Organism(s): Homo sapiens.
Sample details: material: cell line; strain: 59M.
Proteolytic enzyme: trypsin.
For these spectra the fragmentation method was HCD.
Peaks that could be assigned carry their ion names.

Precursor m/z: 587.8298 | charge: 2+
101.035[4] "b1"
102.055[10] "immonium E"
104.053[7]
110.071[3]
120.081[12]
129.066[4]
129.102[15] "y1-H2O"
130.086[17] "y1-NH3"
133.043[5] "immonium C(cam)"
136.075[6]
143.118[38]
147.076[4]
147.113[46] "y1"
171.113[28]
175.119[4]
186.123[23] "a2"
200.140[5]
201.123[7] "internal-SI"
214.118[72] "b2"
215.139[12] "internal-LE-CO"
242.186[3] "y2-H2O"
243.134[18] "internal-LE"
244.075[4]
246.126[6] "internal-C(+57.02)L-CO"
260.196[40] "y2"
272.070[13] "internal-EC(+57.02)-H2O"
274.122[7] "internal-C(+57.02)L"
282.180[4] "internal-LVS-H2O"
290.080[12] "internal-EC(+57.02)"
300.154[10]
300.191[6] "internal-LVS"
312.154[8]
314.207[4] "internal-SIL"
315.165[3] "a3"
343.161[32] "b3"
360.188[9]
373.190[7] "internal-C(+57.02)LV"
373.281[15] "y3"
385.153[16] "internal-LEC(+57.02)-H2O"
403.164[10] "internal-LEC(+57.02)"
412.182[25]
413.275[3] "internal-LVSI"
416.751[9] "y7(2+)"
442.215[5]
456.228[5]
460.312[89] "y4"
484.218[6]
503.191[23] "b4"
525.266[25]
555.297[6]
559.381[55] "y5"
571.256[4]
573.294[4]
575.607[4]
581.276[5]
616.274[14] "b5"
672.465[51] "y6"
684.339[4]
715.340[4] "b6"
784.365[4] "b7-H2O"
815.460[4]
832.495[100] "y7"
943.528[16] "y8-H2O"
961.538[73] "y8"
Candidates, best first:
  (+43.01)-GLEC(+57.02)LVSILK (prob. 99%)
Formula: C51H91N13O16S | Monoisotopic mass: 1173.6427 Da | Precursor mass error: +2.0 ppm | Intensity explained: 78% | Backbone bonds with an ion: 9 of 9 | Observed mass: 1173.645 Da